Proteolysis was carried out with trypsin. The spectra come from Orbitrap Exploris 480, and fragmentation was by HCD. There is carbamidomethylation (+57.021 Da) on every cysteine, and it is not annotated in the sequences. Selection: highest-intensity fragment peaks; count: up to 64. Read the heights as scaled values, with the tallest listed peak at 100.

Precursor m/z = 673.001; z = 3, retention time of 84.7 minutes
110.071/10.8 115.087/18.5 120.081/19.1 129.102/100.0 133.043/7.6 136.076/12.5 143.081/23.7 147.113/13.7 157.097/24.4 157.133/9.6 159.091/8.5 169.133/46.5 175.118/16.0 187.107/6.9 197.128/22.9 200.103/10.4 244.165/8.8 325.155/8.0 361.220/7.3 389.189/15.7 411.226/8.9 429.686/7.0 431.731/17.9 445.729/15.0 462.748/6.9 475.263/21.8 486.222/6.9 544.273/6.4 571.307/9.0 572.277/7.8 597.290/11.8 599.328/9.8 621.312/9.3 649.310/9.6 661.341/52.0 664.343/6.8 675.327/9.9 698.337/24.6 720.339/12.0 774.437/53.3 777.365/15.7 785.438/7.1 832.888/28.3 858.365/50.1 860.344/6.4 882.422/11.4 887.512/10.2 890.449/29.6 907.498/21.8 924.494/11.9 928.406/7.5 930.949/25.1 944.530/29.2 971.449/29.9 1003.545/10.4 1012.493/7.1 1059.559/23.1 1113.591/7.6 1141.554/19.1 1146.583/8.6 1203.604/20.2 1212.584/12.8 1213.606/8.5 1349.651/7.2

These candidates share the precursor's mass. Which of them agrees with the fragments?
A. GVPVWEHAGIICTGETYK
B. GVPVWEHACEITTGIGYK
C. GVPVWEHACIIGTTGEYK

A fits best. Ion matches (b and y): 15 for A, 9 for B and 11 for C.

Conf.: high
Peak assignments:
- imm. H, 110.071
- a2, 129.102
- imm. C(cam), 133.043
- imm. Y, 136.076
- y1, 147.113
- b2, 157.097
- imm. W, 159.091
- y3, 411.226
- y7 2+, 429.686
- b11-H2O 2+, 571.307
- y5, 597.290
- int PVWEH, 649.310
- y12 2+, 675.327
- y6, 698.337
- y14 2+, 832.888
- y7, 858.365
- y15 2+, 882.422
- y16 2+, 930.949
- y8, 971.449
- y10, 1141.554
- y11, 1212.584
- y12, 1349.651